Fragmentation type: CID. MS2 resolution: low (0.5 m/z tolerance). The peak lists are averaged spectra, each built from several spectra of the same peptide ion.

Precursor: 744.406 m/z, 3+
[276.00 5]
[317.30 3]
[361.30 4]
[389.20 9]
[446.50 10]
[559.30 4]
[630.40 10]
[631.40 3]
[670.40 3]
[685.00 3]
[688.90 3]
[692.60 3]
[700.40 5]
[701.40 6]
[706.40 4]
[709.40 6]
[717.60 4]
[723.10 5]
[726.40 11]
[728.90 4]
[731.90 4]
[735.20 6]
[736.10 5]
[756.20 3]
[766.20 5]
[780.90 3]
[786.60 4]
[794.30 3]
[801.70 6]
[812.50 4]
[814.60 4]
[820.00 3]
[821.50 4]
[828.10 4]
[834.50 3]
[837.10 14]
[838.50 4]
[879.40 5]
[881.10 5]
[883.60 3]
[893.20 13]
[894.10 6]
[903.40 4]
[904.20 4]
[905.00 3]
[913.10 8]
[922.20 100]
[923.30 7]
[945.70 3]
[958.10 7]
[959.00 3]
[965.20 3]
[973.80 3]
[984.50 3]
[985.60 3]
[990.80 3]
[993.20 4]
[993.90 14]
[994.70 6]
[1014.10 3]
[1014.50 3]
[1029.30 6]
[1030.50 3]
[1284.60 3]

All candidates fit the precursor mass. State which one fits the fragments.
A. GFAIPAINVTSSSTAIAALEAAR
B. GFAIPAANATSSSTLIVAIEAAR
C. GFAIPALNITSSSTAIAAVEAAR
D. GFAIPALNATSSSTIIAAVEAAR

Option A: GFAIPAINVTSSSTAIAALEAAR.

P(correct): 0.99
What each peak is: 317.30 y3 | 389.20 b4 | 559.30 y5 | 630.40 y6 | 631.40 y6 M+1 | 670.40 b7 | 701.40 y7 | 709.40 b15^2 | 814.60 y8 | 837.10 b18^2 | 883.60 b9 | 893.20 b19^2 | 922.20 y19^2 | 958.10 b20^2 | 993.90 b21^2 | 1014.10 y21^2